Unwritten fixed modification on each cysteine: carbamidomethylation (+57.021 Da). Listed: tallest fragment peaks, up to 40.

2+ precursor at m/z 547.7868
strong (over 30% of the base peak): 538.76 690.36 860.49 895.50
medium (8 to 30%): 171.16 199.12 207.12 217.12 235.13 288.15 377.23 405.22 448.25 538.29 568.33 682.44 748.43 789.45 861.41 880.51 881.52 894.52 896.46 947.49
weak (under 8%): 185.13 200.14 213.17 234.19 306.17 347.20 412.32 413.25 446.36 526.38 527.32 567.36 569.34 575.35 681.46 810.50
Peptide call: FSAVDEVLSK (0.99)
Mods: none | Precursor error: -5.9 ppm | Intensity explained: 48% | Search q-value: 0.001 | Termini: one end was not made by the enzyme
Fragment annotation: y2 234.19; y3 347.20; y4 446.36; y5 575.35; y6 690.36; y7 789.45; y8 860.49; y9 947.49; b2 235.13; b3 306.17; b4 405.22; b7 748.43; b3-18 288.15; a2 207.12; a4 377.23; b2-18 or y2-17 217.12; parent-18^2+ 538.76

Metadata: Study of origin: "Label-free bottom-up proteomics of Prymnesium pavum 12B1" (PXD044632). Sample source (organism): Prymnesium parvum. Conditions of this sample: strain: 12B1; material: lyophilized cell pellet; extract: tryptic peptides (urea/SDS lysate). The peptides come from proteins digested with trypsin. Which instrument and fragmentation? Orbitrap Fusion and CID. Fragment tolerance: 0.5 m/z.